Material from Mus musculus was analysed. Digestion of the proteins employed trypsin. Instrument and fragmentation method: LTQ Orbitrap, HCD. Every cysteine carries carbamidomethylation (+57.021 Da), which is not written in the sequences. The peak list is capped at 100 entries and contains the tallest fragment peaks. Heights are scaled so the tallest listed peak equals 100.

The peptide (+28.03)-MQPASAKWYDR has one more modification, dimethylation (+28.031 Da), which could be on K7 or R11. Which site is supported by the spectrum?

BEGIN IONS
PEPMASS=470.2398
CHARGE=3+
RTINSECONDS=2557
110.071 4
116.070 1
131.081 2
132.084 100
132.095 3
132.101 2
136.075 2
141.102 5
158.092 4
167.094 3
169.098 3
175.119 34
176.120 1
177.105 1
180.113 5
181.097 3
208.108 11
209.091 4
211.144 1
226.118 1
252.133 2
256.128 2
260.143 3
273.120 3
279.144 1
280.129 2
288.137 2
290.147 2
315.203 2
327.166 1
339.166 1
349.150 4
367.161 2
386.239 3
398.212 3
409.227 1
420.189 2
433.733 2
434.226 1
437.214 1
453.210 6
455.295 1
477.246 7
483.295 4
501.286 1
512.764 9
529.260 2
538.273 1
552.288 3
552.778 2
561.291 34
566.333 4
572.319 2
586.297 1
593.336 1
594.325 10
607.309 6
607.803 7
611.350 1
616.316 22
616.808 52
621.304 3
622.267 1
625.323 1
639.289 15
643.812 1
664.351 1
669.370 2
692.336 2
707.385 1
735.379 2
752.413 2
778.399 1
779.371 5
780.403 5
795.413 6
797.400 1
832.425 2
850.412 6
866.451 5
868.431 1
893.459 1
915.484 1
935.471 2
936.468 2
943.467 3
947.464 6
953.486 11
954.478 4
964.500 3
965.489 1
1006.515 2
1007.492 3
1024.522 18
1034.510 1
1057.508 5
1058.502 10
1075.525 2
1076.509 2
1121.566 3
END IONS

Compatible with y1 at 175.119, y3 at 453.210 and y4 at 639.289: K7. Not compatible: R11. The modification sits at K7, so the peptide is (+28.03)-MQPASAK(+28.03)WYDR.

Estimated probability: 90%
Annotated peaks:
132.084 a1
136.075 immonium Y
141.102 internal PA-CO
158.092 y1-NH3
169.098 internal PA
175.119 y1
176.120 y1+i
226.118 internal QP
256.128 internal PAS
260.143 a2
273.120 y2-NH3
288.137 b2
290.147 y2
315.203 internal SAK(+28.03)
327.166 internal PASA
386.239 internal ASAK(+28.03)
398.212 y5(2+)
433.733 y6(2+)
453.210 y3
477.246 y7(2+)
483.295 internal PASAK(+28.03)
501.286 internal SAK(+28.03)W
512.764 y8(2+)
552.288 y9-H2O(2+)
552.778 y9-NH3(2+)
561.291 y9(2+)
616.316 y10-H2O(2+)
616.808 y10-NH3(2+)
621.304 internal K(+28.03)WYD
622.267 y4-NH3
625.323 y10(2+)
639.289 y4
669.370 internal PASAK(+28.03)W
752.413 b7-H2O
795.413 y5
866.451 y6
935.471 y7-H2O
936.468 y7-NH3
953.486 y7
1006.515 y8-H2O
1007.492 y8-NH3
1024.522 y8
1121.566 y9